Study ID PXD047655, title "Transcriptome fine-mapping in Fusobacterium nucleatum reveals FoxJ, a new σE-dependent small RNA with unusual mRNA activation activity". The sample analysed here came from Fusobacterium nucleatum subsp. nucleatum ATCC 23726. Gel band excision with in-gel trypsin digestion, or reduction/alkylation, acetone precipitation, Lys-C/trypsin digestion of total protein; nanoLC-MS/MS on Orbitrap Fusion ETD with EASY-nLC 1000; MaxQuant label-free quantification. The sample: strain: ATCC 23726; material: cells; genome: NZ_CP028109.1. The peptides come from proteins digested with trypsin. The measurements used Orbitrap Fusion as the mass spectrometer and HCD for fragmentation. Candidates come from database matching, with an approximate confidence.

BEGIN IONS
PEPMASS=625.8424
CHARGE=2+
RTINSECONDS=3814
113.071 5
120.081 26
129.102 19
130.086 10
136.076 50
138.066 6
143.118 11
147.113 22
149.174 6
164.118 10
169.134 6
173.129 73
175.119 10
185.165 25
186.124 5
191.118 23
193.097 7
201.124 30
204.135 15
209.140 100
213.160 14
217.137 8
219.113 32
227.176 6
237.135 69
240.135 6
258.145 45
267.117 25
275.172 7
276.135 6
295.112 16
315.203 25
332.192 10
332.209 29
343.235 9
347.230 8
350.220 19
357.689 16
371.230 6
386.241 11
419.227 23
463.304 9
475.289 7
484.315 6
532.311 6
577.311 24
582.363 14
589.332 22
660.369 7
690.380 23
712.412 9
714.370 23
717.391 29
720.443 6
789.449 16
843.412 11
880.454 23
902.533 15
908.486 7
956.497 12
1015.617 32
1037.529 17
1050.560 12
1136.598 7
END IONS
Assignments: 147.113 [y1] | 347.230 [y3] | 475.289 [y5] | 589.332 [y6] | 660.369 [y7] | 717.391 [y8] | 880.454 [y9] | 1050.560 [y11] | 201.124 [b2] | 258.145 [b3] | 371.230 [b4] | 129.102 [y1-H2O] | 130.086 [y1-NH3] | 240.135 [b3-H2O] | 173.129 [a2] | 343.235 [a4] | 136.076 [Y immonium]
Likeliest peptide: SIGLYGANGATVK
ID confidence: firm
Also possible: n/a
Mods: none
Formula: C55H91N15O18
Calculated mass: 1249.6667 Da
Error: +2.9 ppm
Observed mass: 1249.670 Da
Stretches of unproven order: S1-I2, G9-A10, T11-V12
Another precursor seems to contribute: HVIIVTGLSGAGK [z=2] - 204.135 [y2] | 237.135 [b2] | 275.172 [y3] | 332.192 [y4] | 350.220 [b3] | 419.227 [y5] | 463.304 [b4] | 532.311 [y6] | 690.380 [y8] | 720.443 [b7] | 789.449 [y9] | 902.533 [y10] | 1015.617 [y11]